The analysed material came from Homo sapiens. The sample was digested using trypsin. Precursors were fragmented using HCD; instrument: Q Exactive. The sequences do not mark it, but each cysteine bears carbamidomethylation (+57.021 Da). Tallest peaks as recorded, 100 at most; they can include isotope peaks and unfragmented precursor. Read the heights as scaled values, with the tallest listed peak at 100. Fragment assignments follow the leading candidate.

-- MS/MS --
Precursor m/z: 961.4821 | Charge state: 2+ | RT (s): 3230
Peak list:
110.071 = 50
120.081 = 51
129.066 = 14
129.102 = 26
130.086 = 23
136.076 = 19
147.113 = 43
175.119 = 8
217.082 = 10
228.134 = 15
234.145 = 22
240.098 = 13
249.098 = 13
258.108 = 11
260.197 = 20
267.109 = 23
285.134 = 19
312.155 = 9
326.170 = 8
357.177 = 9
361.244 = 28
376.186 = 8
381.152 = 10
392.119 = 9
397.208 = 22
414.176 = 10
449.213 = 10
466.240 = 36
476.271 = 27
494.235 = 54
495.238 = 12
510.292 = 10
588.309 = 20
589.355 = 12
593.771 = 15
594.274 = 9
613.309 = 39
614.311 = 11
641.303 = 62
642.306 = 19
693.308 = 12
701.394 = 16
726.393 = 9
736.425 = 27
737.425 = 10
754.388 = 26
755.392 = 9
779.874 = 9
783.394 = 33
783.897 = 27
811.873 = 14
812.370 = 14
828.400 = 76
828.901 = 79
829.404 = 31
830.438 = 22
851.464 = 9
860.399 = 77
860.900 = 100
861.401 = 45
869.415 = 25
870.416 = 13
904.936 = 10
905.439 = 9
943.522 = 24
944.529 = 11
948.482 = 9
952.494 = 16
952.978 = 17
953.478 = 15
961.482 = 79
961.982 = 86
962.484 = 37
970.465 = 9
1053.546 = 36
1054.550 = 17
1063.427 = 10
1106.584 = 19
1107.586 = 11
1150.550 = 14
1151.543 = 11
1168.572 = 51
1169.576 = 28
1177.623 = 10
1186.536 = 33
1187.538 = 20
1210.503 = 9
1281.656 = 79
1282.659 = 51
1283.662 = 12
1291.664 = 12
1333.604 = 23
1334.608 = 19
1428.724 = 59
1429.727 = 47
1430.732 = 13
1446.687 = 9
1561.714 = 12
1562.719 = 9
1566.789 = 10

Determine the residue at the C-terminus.
Lysine, symbol K.

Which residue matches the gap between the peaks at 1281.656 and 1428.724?
They sit 147.068 apart, and that matches phenylalanine (F) (residue mass 147.068).

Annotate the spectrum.
110.07 [immonium H] | 120.08 [immonium F] | 129.10 [y1-H2O] | 130.09 [y1-NH3] | 147.11 [y1] | 217.08 [internal N(deam)T] | 228.13 [b2] | 249.10 [internal EH-H2O] | 260.20 [y2] | 267.11 [internal EH] | 285.13 [internal HF] | 357.18 [b3] | 361.24 [y3] | 376.19 [internal FLN(deam)] | 381.15 [internal NEH] | 414.18 [internal EHF] | 466.24 [a4] | 476.27 [y4] | 494.24 [b4] | 495.24 [b4 isotope] | 589.36 [y5] | 593.77 [b10++] | 594.27 [b10++ isotope] | 613.31 [a5] | 614.31 [a5 isotope] | 641.30 [b5] | 642.31 [b5 isotope] | 726.39 [a6] | 736.43 [y6] | 737.43 [y6 isotope] | 754.39 [b6] | 755.39 [b6 isotope] | 783.39 [y13++] | 783.90 [y13++ isotope] | 869.42 [b7] | 870.42 [b7 isotope] | 904.94 [y15++] | 905.44 [y15++ isotope] | 952.49 [y8] | 961.48 [p++] | 961.98 [p++ isotope] | 962.48 [p++ 2nd isotope] | 970.47 [b8] | 1053.55 [y9] | 1054.55 [y9 isotope] | 1168.57 [y10] | 1169.58 [y10 isotope] | 1186.54 [b10] | 1187.54 [b10 isotope] | 1281.66 [y11] | 1282.66 [y11 isotope] | 1283.66 [y11 2nd isotope] | 1333.60 [b11] | 1334.61 [b11 isotope] | 1428.72 [y12] | 1429.73 [y12 isotope] | 1430.73 [y12 2nd isotope] | 1446.69 [b12] | 1561.71 [b13] | 1562.72 [b13 isotope]

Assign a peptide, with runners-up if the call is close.
LNEHFLN(deam)TTDFLDTIK [99%]

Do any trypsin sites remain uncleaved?
There are none.

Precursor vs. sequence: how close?
Error +1.4 ppm vs. calculated m/z 961.4807.